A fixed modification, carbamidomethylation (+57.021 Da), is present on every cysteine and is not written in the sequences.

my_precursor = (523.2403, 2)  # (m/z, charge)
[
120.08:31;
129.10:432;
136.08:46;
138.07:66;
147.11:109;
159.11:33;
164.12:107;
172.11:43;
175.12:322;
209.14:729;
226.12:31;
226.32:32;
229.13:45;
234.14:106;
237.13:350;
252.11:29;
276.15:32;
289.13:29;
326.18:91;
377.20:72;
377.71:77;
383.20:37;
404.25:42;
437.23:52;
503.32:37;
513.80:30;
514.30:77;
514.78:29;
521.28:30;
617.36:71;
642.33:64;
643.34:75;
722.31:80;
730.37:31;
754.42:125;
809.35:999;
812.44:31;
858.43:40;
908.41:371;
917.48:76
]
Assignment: HVSSEEAMR
Confidence: 99%
Elemental formula: C41H68N14O16S; Calculated mass: 1044.4658 Da; Observed mass: 1044.466 Da; Order taken from the database: S4-E6, A7-M8
Peaks accounted for:
- 809.35: y7
- 209.14: a2
- 908.41: y8
- 237.13: b2
- 175.12: y1
- 722.31: y6
- 377.20: y3
- 289.13: y2-NH3
Apparently also in the isolation window: KYHNVGLSK [z=2] - y1 147.11, y2 234.14, y4 404.25, y5 503.32, y6 617.36, b5 642.33, y7 754.42, b7 812.44, y8 917.48

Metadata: Material from Rattus norvegicus was analysed. Experimental condition: strain: Brown Norway; material: visual cortex. The proteins were cleaved with trypsin. The experiment used Orbitrap Exploris 480 as its mass spectrometer.